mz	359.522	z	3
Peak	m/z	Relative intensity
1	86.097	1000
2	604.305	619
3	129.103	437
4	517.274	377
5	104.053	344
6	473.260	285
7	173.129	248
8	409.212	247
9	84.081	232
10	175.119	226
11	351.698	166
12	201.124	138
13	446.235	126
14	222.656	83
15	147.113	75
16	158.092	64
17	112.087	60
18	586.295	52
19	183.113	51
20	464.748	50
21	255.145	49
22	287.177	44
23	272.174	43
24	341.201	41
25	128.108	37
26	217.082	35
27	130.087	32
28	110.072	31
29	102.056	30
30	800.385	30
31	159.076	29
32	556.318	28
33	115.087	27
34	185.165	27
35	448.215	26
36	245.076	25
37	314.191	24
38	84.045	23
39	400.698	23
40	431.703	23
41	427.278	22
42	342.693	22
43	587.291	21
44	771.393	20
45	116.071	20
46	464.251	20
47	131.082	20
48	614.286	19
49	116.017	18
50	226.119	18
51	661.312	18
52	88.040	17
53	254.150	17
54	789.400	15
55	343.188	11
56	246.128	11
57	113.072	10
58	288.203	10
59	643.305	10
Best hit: MKDEELRR
Posterior probability: 0.99
PTMs: none
Theoretical neutral mass: 1075.5444 Da
Matched intensity: 53%
Organism: Mus musculus
Measured neutral mass: 1075.544 Da
Order not fixed by the main ion series: L6-R7
Assigned peaks:
mz,ion
86.10,imm(L/I)
104.05,imm(M)
473.26,y7^2
409.21,y6^2
84.08,imm(K-NH3)
175.12,y1
351.70,y5^2
222.66,y3^2
158.09,y1-NH3
112.09,imm(R-NH3)
464.75,y7-NH3^2
287.18,y4^2
217.08,int DE-CO
102.06,imm(E)
800.39,y6-NH3
556.32,y4-NH3
245.08,int DE
314.19,y2-NH3
84.05,imm(E-H2O)
400.70,y6-NH3^2
427.28,y3-NH3
342.69,y5-H2O^2
464.25,y7-H2O^2
88.04,imm(D)
343.19,y5-NH3^2

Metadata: The sample was sourced from Mus musculus. Recorded for this sample: material: whole brain lysate immunoprecipitate; treatment: anti-Gαo IP, GTPγS; dose: 100 µM nucleotide; extract: gel plug in-gel tryptic digest. Proteins were cut into peptides with trypsin. The spectra were recorded on Q Exactive Plus.